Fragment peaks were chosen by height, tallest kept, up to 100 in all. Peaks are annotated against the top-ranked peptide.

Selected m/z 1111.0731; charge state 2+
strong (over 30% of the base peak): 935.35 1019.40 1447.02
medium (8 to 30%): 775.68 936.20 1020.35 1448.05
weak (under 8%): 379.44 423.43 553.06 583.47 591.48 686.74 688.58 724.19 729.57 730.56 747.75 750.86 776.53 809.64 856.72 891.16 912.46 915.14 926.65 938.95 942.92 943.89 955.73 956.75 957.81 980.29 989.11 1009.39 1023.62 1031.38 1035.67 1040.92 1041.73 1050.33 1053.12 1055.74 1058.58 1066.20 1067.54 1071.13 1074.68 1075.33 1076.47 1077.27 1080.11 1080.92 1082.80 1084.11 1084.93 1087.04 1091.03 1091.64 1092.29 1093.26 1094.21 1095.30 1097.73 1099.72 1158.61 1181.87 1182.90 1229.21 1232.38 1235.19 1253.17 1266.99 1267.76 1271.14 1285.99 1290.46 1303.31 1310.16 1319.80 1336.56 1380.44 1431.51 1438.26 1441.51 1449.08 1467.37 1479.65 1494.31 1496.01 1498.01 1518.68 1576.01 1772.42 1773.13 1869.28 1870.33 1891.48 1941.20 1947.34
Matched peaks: y17++ (935.35), y19++ (1019.40), y13 (1447.02), y13 M+1 (1448.05), b8 (775.68), y8 (955.73), b13 (1266.99), b11 (1040.92), b8 M+1 (776.53), y14 (1576.01), y17 (1869.28), y9 (1084.93), y10 (1181.87), b11 M+1 (1041.73), a8 (747.75), y8 M+1 (956.75), y6 (729.57), y13++ (724.19), y10 M+1 (1182.90), y10++ (591.48), y17 M+1 (1870.33), y6 M+1 (730.56)
Candidate: ALPAPPVEPPAPEPEPQVEEK
Certainty: 0.90
Modifications: none
Elemental formula: C101H157N23O33
Share of listed intensity explained: 61%
Observed mass: 2220.132 Da
Residues whose order the peaks leave open: A1-L2, P3-A4, P5-V7, P9-A11, P14-E15, P16-K21

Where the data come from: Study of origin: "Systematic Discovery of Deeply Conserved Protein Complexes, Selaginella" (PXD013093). Species of origin: Selaginella moellendorffii. The sample: run type: fraction series; material: green tissue; extract: native protein extract, size exclusion chromatography; fraction: SEC fraction 03. Protease used: trypsin. The instrument used was Orbitrap Fusion Lumos. MS2 resolution: low (0.5 m/z tolerance).